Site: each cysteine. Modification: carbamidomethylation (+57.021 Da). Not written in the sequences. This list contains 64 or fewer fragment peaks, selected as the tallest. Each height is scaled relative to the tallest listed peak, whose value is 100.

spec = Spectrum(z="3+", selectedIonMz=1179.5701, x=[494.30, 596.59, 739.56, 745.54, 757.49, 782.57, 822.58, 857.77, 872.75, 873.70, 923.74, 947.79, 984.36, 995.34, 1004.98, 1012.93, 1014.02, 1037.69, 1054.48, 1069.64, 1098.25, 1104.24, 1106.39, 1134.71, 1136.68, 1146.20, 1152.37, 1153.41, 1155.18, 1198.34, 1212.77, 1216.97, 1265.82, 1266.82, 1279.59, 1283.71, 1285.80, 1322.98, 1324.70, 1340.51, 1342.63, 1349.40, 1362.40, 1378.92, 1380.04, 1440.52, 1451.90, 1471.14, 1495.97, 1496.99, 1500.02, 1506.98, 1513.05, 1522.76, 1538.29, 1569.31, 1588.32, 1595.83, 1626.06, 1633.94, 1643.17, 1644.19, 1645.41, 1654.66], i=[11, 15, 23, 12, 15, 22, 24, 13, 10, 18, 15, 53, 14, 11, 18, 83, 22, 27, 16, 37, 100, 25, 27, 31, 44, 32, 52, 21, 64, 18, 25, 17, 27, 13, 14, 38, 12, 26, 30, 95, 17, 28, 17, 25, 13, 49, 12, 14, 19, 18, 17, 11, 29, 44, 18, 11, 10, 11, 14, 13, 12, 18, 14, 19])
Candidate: GITEADASINWALGLMNEGSQIIDNTTNLFGDR 0.90
Modifications: none; Elemental formula: C151H238N42O54S; Species: Staphylococcus aureus; Precursor neutral mass: 3535.688 Da
Annotated peaks:
  494.30 y(4)
  822.58 y(7)
  923.74 y(8)
  1037.69 y(9)
  1265.82 y(11)
  1378.92 y(12)
  1506.98 y(13)
  947.79 y(17)(2+)
  1012.93 y(18)(2+)
  1069.64 y(19)(2+)
  1098.25 y(20)(2+)
  1340.51 y(24)(2+)
  1440.52 y(26)(2+)
  745.54 b(8)
  1513.05 b(15)
  1136.68 b(22)(2+)
  1595.83 b(30)(2+)
  1134.71 y(10)-H2O
  1212.77 b(12)-NH3
  1495.97 b(15)-NH3
  1349.40 b(26)-H2O(2+)
  1266.82 y(11) 13C
  1380.04 y(12) 13C
  1496.99 b(15)-NH3 13C

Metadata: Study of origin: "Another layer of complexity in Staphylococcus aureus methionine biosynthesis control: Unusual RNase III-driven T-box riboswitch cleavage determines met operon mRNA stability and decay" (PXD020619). Sample organism: Staphylococcus aureus subsp. aureus str. Newman. Conditions of this sample: strain: Newman; material: cells; medium: chemically defined medium without methionine; treatment: methionine addition after methionine deprivation; dose: 10 mM methionine. Digest: trypsin. The fragment scans are low resolution (about ±0.5 m/z).